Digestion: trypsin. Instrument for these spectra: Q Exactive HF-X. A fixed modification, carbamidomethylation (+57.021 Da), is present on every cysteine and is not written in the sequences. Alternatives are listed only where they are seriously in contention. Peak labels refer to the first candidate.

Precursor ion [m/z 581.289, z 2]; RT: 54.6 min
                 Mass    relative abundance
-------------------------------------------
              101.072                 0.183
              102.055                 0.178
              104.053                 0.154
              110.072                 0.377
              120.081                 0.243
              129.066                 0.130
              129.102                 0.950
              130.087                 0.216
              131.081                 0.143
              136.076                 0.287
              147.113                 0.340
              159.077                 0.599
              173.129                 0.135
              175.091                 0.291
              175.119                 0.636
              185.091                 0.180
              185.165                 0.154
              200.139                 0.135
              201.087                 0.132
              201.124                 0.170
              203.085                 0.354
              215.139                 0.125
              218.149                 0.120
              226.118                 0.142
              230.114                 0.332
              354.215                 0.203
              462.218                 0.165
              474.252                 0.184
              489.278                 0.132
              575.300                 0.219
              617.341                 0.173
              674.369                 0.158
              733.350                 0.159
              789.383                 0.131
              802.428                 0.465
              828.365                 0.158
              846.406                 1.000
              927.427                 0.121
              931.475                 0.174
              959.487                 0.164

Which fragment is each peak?
846.406 = y9; 175.119 = y1; 203.085 = b2; 175.091 = a2; 101.072 = imm Q; 617.341 = y6; 959.487 = y10; 104.053 = imm M; 489.278 = y5; 789.383 = y8

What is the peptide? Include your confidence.
1) MAIGGDQGGSIR (prob. 99%)